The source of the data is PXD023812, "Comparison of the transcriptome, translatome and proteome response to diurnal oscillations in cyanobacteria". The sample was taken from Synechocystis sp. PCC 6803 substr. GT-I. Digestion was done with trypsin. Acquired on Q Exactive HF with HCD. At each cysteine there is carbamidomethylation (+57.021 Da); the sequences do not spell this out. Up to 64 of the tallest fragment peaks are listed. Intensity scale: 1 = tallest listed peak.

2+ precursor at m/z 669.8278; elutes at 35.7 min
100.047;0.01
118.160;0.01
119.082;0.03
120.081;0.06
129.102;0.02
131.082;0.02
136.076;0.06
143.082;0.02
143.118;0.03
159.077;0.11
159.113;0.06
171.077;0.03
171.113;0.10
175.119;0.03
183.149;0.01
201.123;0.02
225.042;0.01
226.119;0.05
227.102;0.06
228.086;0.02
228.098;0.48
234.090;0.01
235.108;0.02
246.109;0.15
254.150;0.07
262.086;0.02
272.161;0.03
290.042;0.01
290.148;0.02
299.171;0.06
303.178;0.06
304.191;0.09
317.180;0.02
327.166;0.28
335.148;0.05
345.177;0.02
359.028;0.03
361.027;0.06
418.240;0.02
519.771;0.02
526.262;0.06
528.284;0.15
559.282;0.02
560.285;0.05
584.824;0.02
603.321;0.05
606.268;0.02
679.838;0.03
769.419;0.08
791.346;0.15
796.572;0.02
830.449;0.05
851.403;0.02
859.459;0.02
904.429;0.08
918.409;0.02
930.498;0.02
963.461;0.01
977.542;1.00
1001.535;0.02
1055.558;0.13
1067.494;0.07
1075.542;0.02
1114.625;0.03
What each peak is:
175.12  y1+
335.15  y2+
606.27  y5+
791.35  y7+
904.43  y8+
1067.49  y9+
159.08  b2+
272.16  b3+
254.15  b3-H2O+
131.08  a2+
136.08  imm. Y
Candidate: ASIYLGQGVDCR
Probability correct: 99%
Modified residues: only the fixed ones
Molecular formula: C56H91N17O19S
Backbone bonds with an ion: 7 of 11
Protein match: Slr0870 protein (slr0870, P73766)
Location: 61-72
Neutral mass: 1337.641 Da
Order not shown by the fragments: A1-S2, G6-Q7, G8-D10